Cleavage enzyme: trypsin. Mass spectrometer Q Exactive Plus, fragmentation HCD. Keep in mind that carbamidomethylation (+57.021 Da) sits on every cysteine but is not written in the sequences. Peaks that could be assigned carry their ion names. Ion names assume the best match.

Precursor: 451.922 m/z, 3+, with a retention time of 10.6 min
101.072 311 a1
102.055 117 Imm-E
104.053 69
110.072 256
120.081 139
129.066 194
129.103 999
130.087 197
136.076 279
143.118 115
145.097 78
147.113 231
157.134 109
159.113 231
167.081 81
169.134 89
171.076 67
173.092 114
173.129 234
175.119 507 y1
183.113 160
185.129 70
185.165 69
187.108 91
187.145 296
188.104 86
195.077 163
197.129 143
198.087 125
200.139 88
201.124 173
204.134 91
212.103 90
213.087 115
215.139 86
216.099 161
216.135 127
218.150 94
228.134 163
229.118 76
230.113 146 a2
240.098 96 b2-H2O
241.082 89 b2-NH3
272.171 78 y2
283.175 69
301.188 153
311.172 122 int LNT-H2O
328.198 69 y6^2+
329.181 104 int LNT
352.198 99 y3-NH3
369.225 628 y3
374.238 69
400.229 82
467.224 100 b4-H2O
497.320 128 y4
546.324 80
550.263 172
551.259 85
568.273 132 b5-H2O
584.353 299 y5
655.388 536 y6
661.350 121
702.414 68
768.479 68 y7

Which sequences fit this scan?
QELNTIASKPPR
Confidence in the match: almost certain, 99%
Competing matches: none found